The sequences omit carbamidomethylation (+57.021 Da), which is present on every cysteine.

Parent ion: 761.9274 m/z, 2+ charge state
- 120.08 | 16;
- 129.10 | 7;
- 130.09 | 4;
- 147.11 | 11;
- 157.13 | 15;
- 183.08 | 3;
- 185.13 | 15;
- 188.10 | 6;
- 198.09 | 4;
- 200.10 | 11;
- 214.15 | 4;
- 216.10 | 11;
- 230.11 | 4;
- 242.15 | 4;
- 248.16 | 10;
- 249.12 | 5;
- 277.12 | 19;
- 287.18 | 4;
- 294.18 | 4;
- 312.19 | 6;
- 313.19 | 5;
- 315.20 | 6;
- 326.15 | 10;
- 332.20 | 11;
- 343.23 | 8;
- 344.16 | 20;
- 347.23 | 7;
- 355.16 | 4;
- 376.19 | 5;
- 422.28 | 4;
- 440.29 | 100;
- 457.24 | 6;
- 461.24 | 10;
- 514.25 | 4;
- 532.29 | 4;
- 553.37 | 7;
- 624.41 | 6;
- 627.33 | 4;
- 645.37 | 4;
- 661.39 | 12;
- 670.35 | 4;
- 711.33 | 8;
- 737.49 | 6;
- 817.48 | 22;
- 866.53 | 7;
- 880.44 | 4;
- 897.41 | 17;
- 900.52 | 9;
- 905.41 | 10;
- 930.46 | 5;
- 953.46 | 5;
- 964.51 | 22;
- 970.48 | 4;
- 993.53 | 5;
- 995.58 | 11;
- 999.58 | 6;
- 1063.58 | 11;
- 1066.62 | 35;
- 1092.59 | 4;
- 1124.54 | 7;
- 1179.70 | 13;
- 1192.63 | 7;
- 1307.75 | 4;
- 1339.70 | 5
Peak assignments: y1 147.11, y3 343.23, y4 440.29, y5 553.37, y6 624.41, y7 737.49, y8 866.53, y9 995.58, y10 1066.62, y11 1179.70, y12 1307.75, b2 216.10, b3 344.16, b4 457.24, b9 970.48, y1-H2O 129.10, y1-NH3 130.09, y4-H2O 422.28, y12-H2O 2+ 645.37, b2-H2O 198.09, b3-H2O 326.15, b9-NH3 953.46, a2 188.10, int(QI-CO) 214.15, int(TQ) 230.11, int(QI) 242.15, int(PPV) 294.18, int(QIA) 313.19
Candidate peptides:
#1 NTQIAEELALPPVK (prob. 99%)
Modified residues: none
Elemental formula: C68H115N17O22
Theoretical neutral mass: 1521.8403 Da
Share of listed intensity explained: 50%
Protein: Iron-sulfur cluster assembly scaffold protein IscU (iscU, Q0KCH1)
Position in protein: 90-103
Residues the ladder does not order: N1-T2, P12-V13
Probably mixed in: AIFEVM(+15.99)GVTNVVTK (2+), giving b2 185.13, y2 248.16, b3 332.20, y3 347.23, b4 461.24, y6 661.39, y8 817.48, y9 964.51, y10 1063.58, y11 1192.63, y12 1339.70

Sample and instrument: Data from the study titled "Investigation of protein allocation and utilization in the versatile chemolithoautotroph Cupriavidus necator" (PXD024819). The sample originates from Cupriavidus necator H16. enzyme=trypsin. Run on Q Exactive HF, fragmented with HCD.